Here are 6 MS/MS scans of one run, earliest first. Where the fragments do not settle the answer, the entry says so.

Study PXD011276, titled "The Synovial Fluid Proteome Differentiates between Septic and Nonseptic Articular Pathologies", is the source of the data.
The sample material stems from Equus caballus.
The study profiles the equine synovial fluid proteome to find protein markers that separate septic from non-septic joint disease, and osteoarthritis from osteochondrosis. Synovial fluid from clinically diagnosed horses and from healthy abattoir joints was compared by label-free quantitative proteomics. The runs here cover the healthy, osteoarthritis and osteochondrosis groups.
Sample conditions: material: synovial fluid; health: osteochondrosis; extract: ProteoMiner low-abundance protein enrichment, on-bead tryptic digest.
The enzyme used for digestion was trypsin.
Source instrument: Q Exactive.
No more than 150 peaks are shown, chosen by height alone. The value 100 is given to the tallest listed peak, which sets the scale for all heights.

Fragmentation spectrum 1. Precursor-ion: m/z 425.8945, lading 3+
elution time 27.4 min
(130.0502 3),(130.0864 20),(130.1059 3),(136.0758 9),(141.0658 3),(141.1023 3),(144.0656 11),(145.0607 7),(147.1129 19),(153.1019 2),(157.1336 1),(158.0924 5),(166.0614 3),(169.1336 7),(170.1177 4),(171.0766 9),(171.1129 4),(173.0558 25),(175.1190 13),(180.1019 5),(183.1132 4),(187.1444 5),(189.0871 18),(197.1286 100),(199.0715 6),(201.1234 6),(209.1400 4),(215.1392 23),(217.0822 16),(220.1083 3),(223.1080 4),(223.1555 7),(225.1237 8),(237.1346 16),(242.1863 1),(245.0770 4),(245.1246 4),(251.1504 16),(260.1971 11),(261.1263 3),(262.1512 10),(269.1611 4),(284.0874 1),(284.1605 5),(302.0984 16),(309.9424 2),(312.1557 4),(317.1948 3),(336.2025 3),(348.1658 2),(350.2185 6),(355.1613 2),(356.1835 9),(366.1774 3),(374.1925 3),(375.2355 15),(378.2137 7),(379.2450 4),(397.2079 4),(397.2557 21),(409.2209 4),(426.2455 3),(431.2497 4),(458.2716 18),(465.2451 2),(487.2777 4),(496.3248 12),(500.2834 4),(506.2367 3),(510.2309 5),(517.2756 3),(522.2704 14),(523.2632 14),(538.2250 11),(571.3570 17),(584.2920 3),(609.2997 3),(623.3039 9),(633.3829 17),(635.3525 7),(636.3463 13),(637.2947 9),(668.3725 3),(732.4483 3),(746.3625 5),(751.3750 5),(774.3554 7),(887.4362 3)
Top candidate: EIGDEVHVHLK [99%]
From protein: Ceruloplasmin (CP, F6PQ46); Taxon: Equus caballus
Fragment annotation: 215.1392 = a2, 397.2557 = y3, 130.0864 = y1-17, 147.1129 = y1, 633.3829 = y5, 496.3248 = y4, 260.1971 = y2, 225.1237 = b2-18, 379.2450 = y3-18, 431.2497 = y7^2, 317.1948 = y5^2, 732.4483 = y6, 517.2756 = y9^2, 242.1863 = y2-18

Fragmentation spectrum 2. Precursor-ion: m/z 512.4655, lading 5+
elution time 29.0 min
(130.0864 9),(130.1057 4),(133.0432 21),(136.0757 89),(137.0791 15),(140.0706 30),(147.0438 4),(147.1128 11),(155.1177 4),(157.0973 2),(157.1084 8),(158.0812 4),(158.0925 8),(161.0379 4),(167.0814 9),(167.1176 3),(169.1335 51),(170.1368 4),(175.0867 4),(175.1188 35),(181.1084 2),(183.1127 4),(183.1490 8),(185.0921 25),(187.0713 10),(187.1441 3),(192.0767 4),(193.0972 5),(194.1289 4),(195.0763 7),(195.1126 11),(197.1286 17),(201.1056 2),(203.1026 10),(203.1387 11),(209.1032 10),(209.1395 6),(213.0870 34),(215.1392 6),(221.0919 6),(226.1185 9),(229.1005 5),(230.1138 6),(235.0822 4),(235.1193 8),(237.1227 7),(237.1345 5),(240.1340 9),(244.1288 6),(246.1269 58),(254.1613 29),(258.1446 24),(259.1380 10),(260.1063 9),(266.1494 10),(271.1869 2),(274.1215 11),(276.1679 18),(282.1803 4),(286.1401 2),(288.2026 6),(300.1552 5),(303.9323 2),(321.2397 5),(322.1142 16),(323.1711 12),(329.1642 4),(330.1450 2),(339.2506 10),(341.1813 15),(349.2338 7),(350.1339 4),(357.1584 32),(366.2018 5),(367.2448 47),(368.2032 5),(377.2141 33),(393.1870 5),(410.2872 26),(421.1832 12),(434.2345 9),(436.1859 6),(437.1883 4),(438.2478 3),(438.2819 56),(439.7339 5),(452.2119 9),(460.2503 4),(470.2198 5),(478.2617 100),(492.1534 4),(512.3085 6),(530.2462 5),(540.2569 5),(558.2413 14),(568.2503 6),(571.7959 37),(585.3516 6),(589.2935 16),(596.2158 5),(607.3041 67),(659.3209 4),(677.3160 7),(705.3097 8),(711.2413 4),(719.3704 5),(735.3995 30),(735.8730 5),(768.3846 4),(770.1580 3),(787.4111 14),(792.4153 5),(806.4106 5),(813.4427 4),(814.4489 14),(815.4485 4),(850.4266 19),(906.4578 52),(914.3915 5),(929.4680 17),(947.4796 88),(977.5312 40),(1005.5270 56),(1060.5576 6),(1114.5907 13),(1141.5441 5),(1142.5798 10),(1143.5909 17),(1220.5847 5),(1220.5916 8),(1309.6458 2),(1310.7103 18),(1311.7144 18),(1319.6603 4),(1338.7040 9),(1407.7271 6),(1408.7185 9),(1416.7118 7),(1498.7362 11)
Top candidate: RPIAFS(-18.01)DHVHPVC(+57.02)LPDKETTTR [35%]; else RPIAFSD(-18.01)HVHPVC(+57.02)LPDKETTTR [30%]
The site of the modification is ambiguous.
Fragment annotation for the first candidate: 478.2617 = y4, 947.4796 = y8, 607.3041 = y5, 246.1269 = internal C(+57.02)L-28, 438.2819 = b4, 1005.5270 = b9, 906.4578 = b8, 169.1335 = internal PV-28, 367.2448 = b3, 977.5312 = a9, 571.7959 = b10^2, 175.1188 = y1, 213.0870 = internal PD, 377.2141 = y3, 357.1584 = internal PVC(+57.02), 735.3995 = y6, 254.1613 = b2, 410.2872 = a4, 185.0921 = internal PD-28, 258.1446 = internal KE, 133.0432 = imm. C(cam), 850.4266 = y7, 1310.7103 = a12, 1311.7144 = a12 13C, 276.1679 = y2, 929.4680 = y8-18, 197.1286 = internal PV, 322.1142 = internal S(-18.01)DH, 589.2935 = y5-18, 341.1813 = internal PDK, 1114.5907 = a10, 421.1832 = internal S(-18.01)DHV, 274.1215 = internal C(+57.02)L, 1498.7362 = b13, 203.1026 = internal TT, 339.2506 = a3, 1142.5798 = b10, 259.1380 = y2-17, 1338.7040 = b12, 260.1063 = internal VC(+57.02), 240.1340 = internal KE-18, 235.1193 = internal HP, 157.1084 = y1-18, 158.0925 = y1-17, 1220.5916 = y10, 1416.7118 = y12, 349.2338 = b3-18, 585.3516 = b5, 1060.5576 = y9, 244.1288 = internal DK, 237.1345 = b2-17, 806.4106 = b14^2, 368.2032 = y6^2, 282.1803 = internal PIA, 460.2503 = y4-18, 1319.6603 = y11, 768.3846 = y13-18^2, 170.1368 = internal PV-28 13C

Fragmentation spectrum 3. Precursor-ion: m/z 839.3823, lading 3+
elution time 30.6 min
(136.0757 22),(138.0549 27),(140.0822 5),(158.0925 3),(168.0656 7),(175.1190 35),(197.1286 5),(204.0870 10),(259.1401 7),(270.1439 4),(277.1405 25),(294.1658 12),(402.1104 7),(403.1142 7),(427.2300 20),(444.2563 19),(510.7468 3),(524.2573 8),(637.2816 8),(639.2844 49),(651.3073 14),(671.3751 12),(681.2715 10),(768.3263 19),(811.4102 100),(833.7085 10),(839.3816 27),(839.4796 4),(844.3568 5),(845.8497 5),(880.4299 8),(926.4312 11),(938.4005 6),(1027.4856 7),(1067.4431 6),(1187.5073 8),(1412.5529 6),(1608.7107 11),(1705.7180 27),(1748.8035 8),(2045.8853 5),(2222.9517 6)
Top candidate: HRTEDEIRYEC(+57.02)TN(+0.98)GFYPATR [99%]
From protein: Complement factor H (CFH, F7E3H8); Taxon: Equus caballus
Fragment annotation: 811.4102 = y7, 639.2844 = b5, 175.1190 = y1, 839.3816 = precursor^3, 1705.7180 = b13, 277.1405 = b2-17, 136.0757 = imm. Y, 427.2300 = y4-17, 768.3263 = b6, 444.2563 = y4, 294.1658 = b2, 926.4312 = y8, 833.7085 = precursor-17^3, 524.2573 = b4, 1748.8035 = y14, 1187.5073 = y10, 259.1401 = y2-17, 1027.4856 = y9, 2222.9517 = y18, 844.3568 = b13-18^2, 270.1439 = internal PAT, 510.7468 = b8-17^2, 158.0925 = y1-17

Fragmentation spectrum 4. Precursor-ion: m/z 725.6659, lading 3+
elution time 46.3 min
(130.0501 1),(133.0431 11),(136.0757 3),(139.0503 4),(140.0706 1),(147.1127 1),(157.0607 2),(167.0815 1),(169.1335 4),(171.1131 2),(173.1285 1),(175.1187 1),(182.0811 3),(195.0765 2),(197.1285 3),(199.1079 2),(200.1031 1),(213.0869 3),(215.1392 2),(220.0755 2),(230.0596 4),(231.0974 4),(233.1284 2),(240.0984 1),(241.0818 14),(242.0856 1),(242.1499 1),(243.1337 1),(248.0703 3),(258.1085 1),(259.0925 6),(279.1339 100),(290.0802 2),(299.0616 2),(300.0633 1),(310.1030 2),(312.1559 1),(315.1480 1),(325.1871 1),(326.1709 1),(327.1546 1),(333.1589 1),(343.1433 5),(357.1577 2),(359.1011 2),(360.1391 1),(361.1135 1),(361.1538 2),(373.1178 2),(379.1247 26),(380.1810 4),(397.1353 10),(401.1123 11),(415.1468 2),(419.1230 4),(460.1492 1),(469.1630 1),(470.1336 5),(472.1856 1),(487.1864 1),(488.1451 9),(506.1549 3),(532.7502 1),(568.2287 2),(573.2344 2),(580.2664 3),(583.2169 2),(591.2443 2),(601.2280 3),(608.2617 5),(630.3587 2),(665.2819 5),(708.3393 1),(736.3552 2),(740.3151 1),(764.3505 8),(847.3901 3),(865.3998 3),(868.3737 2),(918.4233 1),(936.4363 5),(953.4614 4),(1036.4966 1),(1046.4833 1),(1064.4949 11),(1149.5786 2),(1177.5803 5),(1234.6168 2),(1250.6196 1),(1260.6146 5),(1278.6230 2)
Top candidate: EEC(+57.02)SIPVC(+57.02)GGHGVTAQLTPY [90%]
From protein: Prothrombin (F2, F7BFJ1); Taxon: Equus caballus
Fragment annotation: 279.1339 = y2, 241.0818 = b2-18, 401.1123 = b3-18, 133.0431 = imm. C(cam), 488.1451 = b4-18, 259.0925 = b2, 608.2617 = internal PVC(+57.02)GGH, 343.1433 = internal C(+57.02)SI-18, 419.1230 = b3, 230.0596 = internal C(+57.02)S-18, 231.0974 = a2, 380.1810 = y3, 169.1335 = internal PV-28, 197.1285 = internal PV, 136.0757 = imm. Y, 182.0811 = y1, 248.0703 = internal C(+57.02)S, 506.1549 = b4, 601.2280 = b5-18, 171.1131 = internal TP-28, 215.1392 = internal LT, 361.1538 = internal C(+57.02)SI, 220.0755 = internal C(+57.02)S-28, 357.1577 = internal PVC(+57.02), 199.1079 = internal TP, 290.0802 = internal EC(+57.02), 242.0856 = b2-18 13C, 200.1031 = internal AQ, 242.1499 = internal QL

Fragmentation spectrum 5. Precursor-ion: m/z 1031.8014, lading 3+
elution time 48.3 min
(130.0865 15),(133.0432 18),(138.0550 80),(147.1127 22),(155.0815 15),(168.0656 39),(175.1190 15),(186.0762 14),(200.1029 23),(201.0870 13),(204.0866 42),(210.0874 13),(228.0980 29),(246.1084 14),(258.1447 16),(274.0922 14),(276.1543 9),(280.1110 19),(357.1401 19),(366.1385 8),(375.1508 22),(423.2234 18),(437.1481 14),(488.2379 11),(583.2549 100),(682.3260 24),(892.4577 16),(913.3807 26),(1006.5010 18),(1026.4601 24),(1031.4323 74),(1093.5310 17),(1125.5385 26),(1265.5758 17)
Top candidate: (+57.02)-STELC(+57.02)AGHLVGGVDSC(+57.02)QGDSGGPLVC(+57.02)FEK [35%]
Fragment annotation: 583.2549 = y4, 228.0980 = b2-18, 1125.5385 = b10, 913.3807 = b8, 682.3260 = y5, 1026.4601 = b9, 375.1508 = b3, 147.1127 = y1, 357.1401 = b3-18, 423.2234 = y3, 133.0432 = imm. C(cam), 1006.5010 = y9, 1265.5758 = y12, 1093.5310 = y10, 258.1447 = y2-18, 892.4577 = y7, 155.0815 = internal GP, 130.0865 = y1-17, 246.1084 = b2, 437.1481 = internal C(+57.02)FE, 488.2379 = b4, 276.1543 = y2

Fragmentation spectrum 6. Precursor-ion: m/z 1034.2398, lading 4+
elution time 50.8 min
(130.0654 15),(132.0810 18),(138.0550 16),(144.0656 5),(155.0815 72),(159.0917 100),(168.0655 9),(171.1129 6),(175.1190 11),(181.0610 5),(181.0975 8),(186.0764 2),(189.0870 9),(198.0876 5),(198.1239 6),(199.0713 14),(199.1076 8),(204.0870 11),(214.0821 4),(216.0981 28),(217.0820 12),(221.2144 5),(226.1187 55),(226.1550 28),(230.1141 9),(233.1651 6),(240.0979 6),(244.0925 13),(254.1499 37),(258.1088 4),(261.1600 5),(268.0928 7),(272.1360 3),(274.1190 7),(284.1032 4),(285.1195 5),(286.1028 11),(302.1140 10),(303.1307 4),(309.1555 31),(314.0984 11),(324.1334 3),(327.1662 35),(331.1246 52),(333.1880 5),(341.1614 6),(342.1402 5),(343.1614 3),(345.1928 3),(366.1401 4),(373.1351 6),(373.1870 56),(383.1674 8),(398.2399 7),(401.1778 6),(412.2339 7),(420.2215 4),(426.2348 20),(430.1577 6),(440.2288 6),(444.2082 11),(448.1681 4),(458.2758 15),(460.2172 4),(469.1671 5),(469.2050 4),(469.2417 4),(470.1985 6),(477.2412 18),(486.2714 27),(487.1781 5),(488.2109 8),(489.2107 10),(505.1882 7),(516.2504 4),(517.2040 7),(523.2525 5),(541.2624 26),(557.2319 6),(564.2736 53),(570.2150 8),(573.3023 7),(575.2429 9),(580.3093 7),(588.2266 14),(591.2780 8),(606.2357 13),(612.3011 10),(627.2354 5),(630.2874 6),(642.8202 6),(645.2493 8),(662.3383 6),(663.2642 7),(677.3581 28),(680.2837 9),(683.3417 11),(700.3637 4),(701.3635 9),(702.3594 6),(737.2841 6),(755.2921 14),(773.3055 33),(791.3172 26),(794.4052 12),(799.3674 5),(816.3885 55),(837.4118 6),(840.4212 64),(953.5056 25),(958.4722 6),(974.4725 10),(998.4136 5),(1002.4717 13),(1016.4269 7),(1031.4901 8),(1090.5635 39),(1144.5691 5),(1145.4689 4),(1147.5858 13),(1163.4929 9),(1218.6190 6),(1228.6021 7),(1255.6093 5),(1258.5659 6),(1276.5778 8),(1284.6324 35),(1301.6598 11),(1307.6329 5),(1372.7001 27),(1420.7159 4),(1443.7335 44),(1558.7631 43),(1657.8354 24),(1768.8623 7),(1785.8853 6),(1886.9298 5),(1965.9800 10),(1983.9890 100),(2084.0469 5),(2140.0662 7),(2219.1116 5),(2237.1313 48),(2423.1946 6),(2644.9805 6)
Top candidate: no reliable match